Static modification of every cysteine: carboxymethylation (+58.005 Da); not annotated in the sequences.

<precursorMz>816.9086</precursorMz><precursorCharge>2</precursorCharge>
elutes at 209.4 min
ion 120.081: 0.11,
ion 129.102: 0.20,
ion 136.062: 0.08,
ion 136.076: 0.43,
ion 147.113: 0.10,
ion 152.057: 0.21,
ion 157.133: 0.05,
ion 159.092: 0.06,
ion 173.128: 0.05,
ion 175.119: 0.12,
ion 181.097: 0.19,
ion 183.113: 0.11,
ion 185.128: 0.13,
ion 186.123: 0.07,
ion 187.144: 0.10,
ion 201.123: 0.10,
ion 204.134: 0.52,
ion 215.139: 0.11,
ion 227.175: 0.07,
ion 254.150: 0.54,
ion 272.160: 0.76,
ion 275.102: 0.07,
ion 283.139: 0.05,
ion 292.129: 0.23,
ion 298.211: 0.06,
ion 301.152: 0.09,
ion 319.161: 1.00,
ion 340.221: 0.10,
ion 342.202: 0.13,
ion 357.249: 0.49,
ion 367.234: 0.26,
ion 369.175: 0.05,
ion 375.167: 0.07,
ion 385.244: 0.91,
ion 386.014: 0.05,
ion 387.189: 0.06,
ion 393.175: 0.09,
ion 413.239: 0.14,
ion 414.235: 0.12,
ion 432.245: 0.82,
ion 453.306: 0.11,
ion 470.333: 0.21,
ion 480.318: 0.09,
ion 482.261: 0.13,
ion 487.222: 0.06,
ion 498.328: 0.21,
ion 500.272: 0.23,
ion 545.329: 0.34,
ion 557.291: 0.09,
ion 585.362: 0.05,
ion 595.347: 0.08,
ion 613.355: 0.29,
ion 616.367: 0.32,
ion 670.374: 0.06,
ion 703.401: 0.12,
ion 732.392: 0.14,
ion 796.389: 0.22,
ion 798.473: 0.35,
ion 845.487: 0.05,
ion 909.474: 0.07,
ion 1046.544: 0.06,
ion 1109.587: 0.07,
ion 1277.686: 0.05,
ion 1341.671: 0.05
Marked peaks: 136.08 -> imm Y, 292.13 -> b2, 796.39 -> y6, 129.10 -> y1-H2O, 732.39 -> y6-CH4SO, 147.11 -> y1, 393.18 -> b3, 909.47 -> y7, 375.17 -> b3-H2O, 275.10 -> b2-NH3, 1109.59 -> y9, 1341.67 -> y11, 1277.69 -> y11-CH4SO
Peptide: YQTMSILPM[Oxidation]ELYK
Certainty: 90%
Next best: none found
PTMs: oxidation on M9
Monoisotopic mass: 1631.7939 Da
Precursor error: +5.4 ppm
Explained intensity: 14%
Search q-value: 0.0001
Precursor neutral mass: 1631.803 Da

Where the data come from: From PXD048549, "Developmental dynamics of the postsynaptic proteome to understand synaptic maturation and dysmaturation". The study's record names Callithrix jacchus and Mus musculus. The sample: health: normal; time: adult; extract: postsynaptic density fraction. Enzymatic digestion was performed using trypsin. The peptide ions were fragmented by HCD; the mass spectrometer was Q Exactive HF-X.